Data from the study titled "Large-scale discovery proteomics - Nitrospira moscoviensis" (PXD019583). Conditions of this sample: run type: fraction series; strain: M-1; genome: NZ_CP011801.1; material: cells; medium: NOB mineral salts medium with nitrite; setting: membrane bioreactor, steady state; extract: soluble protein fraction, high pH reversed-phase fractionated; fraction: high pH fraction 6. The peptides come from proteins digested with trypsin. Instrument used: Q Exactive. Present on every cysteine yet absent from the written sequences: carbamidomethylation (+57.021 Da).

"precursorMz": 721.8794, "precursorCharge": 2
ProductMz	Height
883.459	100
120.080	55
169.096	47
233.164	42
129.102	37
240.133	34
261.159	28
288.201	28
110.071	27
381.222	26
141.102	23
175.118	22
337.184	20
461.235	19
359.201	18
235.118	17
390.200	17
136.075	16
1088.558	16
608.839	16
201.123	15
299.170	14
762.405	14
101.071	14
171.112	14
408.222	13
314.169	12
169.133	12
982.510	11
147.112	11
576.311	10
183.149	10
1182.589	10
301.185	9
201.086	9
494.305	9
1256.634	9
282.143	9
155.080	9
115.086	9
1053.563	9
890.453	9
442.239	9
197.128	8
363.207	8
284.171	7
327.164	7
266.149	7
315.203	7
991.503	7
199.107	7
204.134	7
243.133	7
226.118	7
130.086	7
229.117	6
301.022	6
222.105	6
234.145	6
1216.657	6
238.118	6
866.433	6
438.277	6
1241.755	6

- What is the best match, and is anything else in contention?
  FLEAVPLAQDSPR (almost certain)

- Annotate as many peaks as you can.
  883.459 = y8+, 120.080 = imm F, 233.164 = a2+, 261.159 = b2+, 175.118 = y1+, 461.235 = b4+, 359.201 = y3+, 390.200 = b3+, 101.071 = imm Q, 314.169 = int LEA, 1053.563 = y10+, 442.239 = y8++, 866.433 = y8-NH3+